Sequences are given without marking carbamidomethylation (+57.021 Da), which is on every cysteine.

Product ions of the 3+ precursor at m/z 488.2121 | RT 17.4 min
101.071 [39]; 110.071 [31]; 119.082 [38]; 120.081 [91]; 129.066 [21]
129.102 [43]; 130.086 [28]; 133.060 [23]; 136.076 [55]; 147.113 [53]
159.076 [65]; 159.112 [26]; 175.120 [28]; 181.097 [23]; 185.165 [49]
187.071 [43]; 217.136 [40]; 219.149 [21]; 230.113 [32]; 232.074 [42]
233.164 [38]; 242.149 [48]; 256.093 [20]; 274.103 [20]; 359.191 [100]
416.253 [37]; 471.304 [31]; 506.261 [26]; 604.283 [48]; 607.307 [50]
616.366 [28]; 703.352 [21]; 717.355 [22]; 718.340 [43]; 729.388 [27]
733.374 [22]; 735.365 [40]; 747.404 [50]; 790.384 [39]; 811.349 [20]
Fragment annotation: immonium Q 101.07; immonium H 110.07; immonium Y 136.08; b2 230.11; y7 811.35
Leading candidate: TQYCVSCAIHSH
P(correct): 0.35
Runners-up: TGSDQDM[Oxidation]SSYLNK as its M+1 isotope (0.10)
The evidence is split between these peptides.

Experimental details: The biological material was derived from Arabidopsis thaliana. The sample: material: anthers; time: flower stage 12-15; genotype: QQS overexpression (35S:QQS-GFP); extract: anti-GFP immunoprecipitation. enzyme=trypsin. Spectra from LTQ, fragmentation method HCD.